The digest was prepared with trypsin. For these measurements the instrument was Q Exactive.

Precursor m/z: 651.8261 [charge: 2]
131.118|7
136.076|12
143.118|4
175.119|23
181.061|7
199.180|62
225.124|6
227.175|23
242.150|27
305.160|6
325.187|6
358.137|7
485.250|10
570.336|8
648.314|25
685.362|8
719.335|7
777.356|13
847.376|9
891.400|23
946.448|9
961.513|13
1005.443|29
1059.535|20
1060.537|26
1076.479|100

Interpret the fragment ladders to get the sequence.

In neutral form, the 2+ precursor at m/z 651.8261 has a mass of 1301.638 Da.

y ladder, starting at 19.018 for water plus a proton, read from the C-terminus:
y1 175.119: +156.101 = R
y3 485.250: +310.131 = perhaps F + Y (order unknown)
y4 648.314: +163.064 = Y
y5 777.356: +129.042 = E
y6 891.400: +114.044 = N
y7 1005.443: +114.043 = N
y8 1076.479: +71.036 = A
Remainder from the last y ion to MH+: 226.17 = a mass that would fit L/I + L/I

Together the steps give {226.17}ANNEY{310.131}R, with each open stretch written as its mass.

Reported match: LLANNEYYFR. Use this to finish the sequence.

The gap of 226.17 is LL, calculated 226.168.
The gap of 310.131 is YF, calculated 310.132.
The whole peptide comes to 1301.640 Da, against 1301.638 measured.

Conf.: 0.99
Fragment assignments: y1+ +R at 175.119, y3+ +YF at 485.250, y4+ +Y at 648.314, y5+ +E at 777.356, y6+ +N at 891.400, y7+ +N at 1005.443, y8+ +A at 1076.479, b2+ +LL at 227.175, y2-NH3+ at 305.160, a2+ at 199.180, int(NNE) at 358.137, imm. Y at 136.076